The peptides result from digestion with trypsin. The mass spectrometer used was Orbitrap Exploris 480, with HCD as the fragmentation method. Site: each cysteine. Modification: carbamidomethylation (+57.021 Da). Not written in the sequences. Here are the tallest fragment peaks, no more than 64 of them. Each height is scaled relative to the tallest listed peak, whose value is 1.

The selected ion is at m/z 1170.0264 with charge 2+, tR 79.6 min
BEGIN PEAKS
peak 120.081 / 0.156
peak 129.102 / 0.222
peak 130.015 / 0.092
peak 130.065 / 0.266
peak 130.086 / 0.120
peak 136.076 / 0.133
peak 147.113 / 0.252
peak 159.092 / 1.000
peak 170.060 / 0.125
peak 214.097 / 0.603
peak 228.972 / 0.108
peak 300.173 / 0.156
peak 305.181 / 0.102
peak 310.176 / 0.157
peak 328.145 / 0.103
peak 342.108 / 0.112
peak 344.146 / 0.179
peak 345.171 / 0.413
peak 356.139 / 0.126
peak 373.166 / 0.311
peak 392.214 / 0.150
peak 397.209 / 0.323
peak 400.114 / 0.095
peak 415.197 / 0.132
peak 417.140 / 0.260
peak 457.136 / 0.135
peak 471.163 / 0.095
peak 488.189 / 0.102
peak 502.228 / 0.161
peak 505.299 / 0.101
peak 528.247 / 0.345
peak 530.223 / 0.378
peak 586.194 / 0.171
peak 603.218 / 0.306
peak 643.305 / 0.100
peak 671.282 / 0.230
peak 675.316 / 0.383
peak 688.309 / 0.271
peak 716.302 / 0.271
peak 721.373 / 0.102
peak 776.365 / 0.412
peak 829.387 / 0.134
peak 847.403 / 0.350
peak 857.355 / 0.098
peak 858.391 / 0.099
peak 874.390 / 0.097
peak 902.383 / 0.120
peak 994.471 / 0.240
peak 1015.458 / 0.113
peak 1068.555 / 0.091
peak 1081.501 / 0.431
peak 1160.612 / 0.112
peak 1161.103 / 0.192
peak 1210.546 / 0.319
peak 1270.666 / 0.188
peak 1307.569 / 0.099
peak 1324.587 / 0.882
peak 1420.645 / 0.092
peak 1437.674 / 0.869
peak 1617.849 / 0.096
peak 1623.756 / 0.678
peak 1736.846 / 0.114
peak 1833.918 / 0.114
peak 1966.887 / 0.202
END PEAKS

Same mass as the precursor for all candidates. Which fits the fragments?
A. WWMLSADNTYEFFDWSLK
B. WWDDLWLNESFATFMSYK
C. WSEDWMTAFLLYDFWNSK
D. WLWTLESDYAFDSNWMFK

The answer is B, WWDDLWLNESFATFMSYK. Matched b and y fragment ions: 3 for A, 21 for B, 1 for C and 2 for D.

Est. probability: 0.99
Assigned peaks: {"120.08": "Imm-F", "129.10": "y1-H2O", "130.09": "y1-NH3", "136.08": "Imm-Y", "147.11": "y1", "159.09": "Imm-W", "300.17": "internal LW", "310.18": "y2", "344.15": "internal DDL", "345.17": "a2", "373.17": "b2", "397.21": "y3", "415.20": "internal DLW", "417.14": "internal WDD", "488.19": "b3", "528.25": "y4", "530.22": "internal WDDL", "603.22": "b4", "675.32": "y5", "688.31": "a5", "716.30": "b5", "776.37": "y6", "829.39": "y7-H2O", "847.40": "y7", "874.39": "a6", "902.38": "b6", "994.47": "y8", "1015.46": "b7", "1081.50": "y9", "1210.55": "y10", "1307.57": "y11-NH3", "1324.59": "y11", "1420.65": "y12-NH3", "1437.67": "y12", "1623.76": "y13", "1736.85": "y14", "1966.89": "y16"}